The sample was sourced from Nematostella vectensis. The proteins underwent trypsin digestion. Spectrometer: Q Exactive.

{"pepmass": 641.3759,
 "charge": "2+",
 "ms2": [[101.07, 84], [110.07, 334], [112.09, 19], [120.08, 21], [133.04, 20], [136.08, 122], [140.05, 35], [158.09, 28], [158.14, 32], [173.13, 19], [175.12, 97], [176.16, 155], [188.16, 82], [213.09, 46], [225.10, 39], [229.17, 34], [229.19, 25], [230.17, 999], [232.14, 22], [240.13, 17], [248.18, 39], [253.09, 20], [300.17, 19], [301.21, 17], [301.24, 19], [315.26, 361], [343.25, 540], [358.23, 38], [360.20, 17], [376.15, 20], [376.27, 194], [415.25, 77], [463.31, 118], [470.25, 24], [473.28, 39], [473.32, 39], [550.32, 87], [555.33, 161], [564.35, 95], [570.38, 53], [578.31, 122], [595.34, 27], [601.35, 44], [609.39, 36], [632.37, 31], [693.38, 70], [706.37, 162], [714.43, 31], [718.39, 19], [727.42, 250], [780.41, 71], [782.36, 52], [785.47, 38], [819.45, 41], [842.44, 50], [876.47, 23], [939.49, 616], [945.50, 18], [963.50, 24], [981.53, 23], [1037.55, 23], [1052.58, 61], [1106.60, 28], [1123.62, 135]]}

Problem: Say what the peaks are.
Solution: 376.27 = y1, 463.31 = y2, 564.35 = y3, 727.42 = y4, 842.44 = y5, 939.49 = y6, 470.25 = y6²⁺, 343.25 = b1, 555.33 = b3, 718.39 = b4, 315.26 = a1, 632.37 = prec-H2O²⁺, 213.09 = internal PD, 376.15 = internal PDY, 136.08 = imm. Y, 230.17 = whole tag

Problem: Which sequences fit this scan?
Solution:
  (+229.16)-LPDYTSK(+229.16) (almost certain)

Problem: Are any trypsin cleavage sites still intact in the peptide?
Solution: No missed sites.

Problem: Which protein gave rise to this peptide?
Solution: E3 ubiquitin-protein ligase (NEMVEDRAFT_v1g191358, A7SML1), residues 1558 to 1564.

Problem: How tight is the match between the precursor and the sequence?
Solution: Calculated m/z 641.3764 implies an error of -0.7 ppm.

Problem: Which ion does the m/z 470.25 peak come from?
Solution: At m/z 470.25: y6²⁺, corresponding to the last 6 residues (PDYTSK), charge 2+.